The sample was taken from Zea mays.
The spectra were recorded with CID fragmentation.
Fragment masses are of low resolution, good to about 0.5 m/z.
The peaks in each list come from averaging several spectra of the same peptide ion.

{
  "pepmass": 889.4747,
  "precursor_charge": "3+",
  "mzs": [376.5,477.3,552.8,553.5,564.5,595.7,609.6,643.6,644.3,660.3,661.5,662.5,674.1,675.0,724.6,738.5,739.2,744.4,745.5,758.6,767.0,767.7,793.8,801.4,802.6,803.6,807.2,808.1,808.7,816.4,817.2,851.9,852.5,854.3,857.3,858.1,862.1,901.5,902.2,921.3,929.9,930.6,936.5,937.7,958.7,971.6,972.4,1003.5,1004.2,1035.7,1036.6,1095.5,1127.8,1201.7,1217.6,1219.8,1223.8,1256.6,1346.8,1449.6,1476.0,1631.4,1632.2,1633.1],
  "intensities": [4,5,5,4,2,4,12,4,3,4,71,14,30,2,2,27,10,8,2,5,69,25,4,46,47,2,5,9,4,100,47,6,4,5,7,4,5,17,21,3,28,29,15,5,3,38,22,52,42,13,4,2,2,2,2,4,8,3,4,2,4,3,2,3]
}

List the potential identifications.
(+229.16)-GK(+229.16)NEC(+57.02)GIEEGVVAGM(+15.99)PSTK(+229.16) - 99%

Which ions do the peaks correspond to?
376.5	y1
477.3	y2
552.8	b6^2
564.5	y3
609.6	b7^2
643.6	y4-H2O
661.5	y4
662.5	y4 13C
674.1	b8^2
738.5	b9^2
758.6	b3
767.0	b10^2
801.4	y14-H2O^2
816.4	b11^2
901.5	b13^2
929.9	b14^2
936.5	y7
937.7	y7 13C
1003.5	b15^2
1035.7	y8
1036.6	y8 13C
1217.6	b7
1346.8	b8

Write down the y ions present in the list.
y1, y2, y3, y4, y7 and y8.